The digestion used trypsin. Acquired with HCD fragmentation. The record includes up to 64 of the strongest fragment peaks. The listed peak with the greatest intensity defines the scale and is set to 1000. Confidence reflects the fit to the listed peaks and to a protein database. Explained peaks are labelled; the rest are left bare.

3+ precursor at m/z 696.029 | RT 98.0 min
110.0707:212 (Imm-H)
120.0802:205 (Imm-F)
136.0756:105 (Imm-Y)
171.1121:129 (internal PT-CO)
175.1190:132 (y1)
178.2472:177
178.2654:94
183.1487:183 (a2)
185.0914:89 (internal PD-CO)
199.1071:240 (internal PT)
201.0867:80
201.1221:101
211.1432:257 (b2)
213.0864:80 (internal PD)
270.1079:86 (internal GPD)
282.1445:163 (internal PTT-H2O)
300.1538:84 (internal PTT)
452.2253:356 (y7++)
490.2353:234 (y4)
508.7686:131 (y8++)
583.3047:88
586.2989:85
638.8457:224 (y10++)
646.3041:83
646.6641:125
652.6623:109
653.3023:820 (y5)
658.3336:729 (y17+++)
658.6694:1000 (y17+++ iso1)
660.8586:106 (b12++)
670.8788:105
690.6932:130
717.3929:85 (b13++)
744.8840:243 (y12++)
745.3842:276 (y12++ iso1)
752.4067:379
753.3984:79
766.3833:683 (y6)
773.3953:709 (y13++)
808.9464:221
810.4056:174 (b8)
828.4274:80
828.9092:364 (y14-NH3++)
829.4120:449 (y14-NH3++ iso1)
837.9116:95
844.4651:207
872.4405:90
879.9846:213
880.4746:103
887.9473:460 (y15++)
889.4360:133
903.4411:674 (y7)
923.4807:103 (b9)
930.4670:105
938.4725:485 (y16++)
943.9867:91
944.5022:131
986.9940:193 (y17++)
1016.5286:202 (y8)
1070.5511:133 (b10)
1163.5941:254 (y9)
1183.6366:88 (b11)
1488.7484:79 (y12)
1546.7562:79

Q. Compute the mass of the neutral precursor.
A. Mass (neutral) 2085.065 Da, computed as (m/z − 1.00728) × 3.

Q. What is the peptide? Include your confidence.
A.
#1 IPTTQGPDIFLHLYSNNR 99%